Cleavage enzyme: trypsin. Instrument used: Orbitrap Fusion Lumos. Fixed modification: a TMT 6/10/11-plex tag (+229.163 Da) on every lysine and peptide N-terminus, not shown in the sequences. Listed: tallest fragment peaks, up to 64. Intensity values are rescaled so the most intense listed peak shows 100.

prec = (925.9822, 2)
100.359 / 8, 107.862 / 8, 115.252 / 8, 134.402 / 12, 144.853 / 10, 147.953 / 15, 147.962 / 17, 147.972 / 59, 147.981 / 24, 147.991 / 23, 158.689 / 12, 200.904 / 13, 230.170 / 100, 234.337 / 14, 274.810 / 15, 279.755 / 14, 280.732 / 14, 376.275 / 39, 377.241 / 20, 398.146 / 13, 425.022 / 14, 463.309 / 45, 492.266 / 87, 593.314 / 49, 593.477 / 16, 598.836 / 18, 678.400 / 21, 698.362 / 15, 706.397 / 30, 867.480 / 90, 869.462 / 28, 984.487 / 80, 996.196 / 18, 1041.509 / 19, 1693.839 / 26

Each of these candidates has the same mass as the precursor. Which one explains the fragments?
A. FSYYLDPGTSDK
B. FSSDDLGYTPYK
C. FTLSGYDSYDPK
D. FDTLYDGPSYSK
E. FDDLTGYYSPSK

Pick D, FDTLYDGPSYSK. Matches among the b and y ions: 2 for A, 3 for B, 3 for C, 10 for D and 5 for E.

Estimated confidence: secure
Peak identities: y1+ at 376.275; y2+ at 463.309; y6+ at 867.480; b1+ at 377.241; b2+ at 492.266; b3+ at 593.314; b4+ at 706.397; b5+ at 869.462; b6+ at 984.487; b7+ at 1041.509; a4+ at 678.400; tag ion at 230.170